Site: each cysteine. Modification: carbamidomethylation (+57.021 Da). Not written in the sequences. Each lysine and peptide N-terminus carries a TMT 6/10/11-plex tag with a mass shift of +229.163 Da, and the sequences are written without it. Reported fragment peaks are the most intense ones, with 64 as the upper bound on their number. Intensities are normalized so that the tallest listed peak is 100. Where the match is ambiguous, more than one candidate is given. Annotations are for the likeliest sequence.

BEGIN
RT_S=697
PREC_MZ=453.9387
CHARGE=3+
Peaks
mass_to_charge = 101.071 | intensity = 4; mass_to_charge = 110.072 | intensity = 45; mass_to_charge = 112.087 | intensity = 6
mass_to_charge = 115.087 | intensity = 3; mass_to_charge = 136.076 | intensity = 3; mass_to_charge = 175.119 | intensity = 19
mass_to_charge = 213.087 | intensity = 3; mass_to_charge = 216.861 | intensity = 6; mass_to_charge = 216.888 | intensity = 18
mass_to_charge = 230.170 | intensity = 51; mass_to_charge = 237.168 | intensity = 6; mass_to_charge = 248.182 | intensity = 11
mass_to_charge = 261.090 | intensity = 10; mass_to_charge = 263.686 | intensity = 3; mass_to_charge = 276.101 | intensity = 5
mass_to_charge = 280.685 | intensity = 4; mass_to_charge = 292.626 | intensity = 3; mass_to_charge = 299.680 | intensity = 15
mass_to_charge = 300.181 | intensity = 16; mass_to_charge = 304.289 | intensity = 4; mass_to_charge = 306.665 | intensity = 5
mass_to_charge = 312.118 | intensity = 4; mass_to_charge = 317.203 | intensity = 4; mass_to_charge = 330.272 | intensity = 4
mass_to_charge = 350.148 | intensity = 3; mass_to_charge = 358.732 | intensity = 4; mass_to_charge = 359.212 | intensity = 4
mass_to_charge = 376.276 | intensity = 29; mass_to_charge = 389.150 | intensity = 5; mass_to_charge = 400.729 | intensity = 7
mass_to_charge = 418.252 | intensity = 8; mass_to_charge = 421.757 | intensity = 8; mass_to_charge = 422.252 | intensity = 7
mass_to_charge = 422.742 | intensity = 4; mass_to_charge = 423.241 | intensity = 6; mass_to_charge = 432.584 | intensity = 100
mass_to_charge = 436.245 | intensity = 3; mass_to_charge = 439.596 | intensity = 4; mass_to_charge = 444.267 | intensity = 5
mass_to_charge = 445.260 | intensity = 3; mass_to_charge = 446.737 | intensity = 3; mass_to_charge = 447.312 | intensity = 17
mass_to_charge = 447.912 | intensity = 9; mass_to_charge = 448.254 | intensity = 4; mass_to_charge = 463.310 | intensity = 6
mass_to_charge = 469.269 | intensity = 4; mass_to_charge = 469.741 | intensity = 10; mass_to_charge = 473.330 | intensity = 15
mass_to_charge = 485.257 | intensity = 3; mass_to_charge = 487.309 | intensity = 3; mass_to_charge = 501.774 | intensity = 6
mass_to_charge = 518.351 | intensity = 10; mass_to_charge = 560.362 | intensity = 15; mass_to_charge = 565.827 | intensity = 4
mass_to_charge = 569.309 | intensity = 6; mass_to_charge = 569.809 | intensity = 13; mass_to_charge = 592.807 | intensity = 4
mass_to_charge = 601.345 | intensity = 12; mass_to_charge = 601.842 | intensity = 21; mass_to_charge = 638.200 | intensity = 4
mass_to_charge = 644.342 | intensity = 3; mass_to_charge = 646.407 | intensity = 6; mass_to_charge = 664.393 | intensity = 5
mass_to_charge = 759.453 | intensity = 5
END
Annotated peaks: cleaved tag = 230.170, y1 = 376.276, y3 = 560.362, b2 = 418.252, b5(2+) = 400.729, imm R-NH3 = 112.087, y2 = 463.310, y3(2+) = 280.685, b1 = 317.203, y4(2+) = 358.732, b4 = 644.342, a3 = 487.309
Candidates, best first:
#1 STPERPSK (confidence 90%)
Mods: only the fixed ones | Chemical formula: C53[13C]8H104N14[15N]2O18 | Theoretical neutral mass: 1358.7924 Da | Measured neutral mass: 1358.794 Da | Order taken from the database: P3-E4

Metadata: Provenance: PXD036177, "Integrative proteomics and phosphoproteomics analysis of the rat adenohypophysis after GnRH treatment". The sample comes from Rattus norvegicus. Recorded for this sample: material: adenohypophysis; multiplexed conditions: negative control and GnRH (gonadorelin) treated. Peptides were generated by digestion with trypsin. Data were collected with HCD fragmentation on Q Exactive HF.